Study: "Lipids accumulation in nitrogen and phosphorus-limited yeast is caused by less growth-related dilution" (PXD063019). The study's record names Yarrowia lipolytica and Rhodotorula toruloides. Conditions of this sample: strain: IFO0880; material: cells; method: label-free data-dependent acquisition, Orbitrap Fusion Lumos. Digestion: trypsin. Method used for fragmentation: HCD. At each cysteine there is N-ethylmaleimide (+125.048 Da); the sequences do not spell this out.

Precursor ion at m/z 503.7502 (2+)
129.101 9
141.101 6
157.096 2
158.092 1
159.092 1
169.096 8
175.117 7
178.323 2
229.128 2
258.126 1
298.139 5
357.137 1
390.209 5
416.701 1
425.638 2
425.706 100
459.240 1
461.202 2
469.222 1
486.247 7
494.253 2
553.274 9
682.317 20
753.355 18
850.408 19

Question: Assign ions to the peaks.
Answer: 175.117 is y1 +R | 390.209 is y4 +GGT | 553.274 is y5 +Y | 682.317 is y6 +E | 753.355 is y7 +A | 850.408 is y8 +P | 425.706 is y8++ | 157.096 is b2 +GV | 158.092 is y1-NH3 | 416.701 is y8-H2O++ | 129.101 is a2 | 141.101 is internal PA-CO | 169.096 is internal PA | 298.139 is internal PAE | 461.202 is internal PAEY

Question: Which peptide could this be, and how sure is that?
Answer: GVPAEYGGTR
Conf.: firm, 99%

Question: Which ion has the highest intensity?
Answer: The signal at m/z 425.706 is annotated y8++: the last 8 residues (PAEYGGTR), charge 2+.

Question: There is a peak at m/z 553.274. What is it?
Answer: m/z 553.274 is identified as y5, representing the last 5 residues (YGGTR), charge 1+.

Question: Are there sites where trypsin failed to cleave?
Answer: There are none.